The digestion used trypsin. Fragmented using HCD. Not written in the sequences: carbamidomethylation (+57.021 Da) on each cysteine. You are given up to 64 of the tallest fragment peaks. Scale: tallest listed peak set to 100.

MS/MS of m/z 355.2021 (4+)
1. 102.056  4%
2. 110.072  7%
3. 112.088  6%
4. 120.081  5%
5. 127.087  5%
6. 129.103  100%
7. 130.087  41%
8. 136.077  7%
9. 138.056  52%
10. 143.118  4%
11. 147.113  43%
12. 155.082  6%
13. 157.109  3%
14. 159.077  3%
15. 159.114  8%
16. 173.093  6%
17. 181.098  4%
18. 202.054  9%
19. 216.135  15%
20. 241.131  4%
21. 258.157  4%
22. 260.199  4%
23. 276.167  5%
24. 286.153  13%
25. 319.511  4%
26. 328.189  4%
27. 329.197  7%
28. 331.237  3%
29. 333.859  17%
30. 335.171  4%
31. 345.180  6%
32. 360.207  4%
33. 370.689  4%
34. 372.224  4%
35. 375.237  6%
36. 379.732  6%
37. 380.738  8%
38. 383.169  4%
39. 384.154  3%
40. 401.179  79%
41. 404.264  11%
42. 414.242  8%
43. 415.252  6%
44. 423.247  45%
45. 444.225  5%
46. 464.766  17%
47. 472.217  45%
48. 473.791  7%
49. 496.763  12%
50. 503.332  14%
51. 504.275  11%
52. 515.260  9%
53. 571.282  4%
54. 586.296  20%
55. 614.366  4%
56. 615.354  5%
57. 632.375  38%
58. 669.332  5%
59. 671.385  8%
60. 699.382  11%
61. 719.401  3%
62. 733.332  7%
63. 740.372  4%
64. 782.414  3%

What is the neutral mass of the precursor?
1416.779 Da, i.e. (m/z − 1.00728) × 4.

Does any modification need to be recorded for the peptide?
No.

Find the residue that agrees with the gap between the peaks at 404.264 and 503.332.
Between the peaks lies a gap of 99.068, matching valine (V), for which the residue mass is 99.068.

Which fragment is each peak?
147.113 is y1+ +K | 404.264 is y3+ +TR | 503.332 is y4+ +V | 632.375 is y5+ +E | 380.738 is y6++ +K | 473.791 is y8++ +VS | 286.153 is b2+ +RE | 401.179 is b3+ +D | 472.217 is b4+ +A | 571.282 is b5+ +V | 129.103 is y1-H2O+ | 130.087 is y1-NH3+ | 614.366 is y5-H2O+ | 615.354 is y5-NH3+ | 372.224 is y6-NH3++ | 415.252 is y7-H2O++ | 383.169 is b3-H2O+ | 384.154 is b3-NH3+ | 258.157 is a2+ | 444.225 is a4+ | 216.135 is internal-SK | 345.180 is internal-SKE | 102.056 is imm(E) | 112.088 is imm(R-NH3)

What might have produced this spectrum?
1. REDAVSKEVTRK (very high)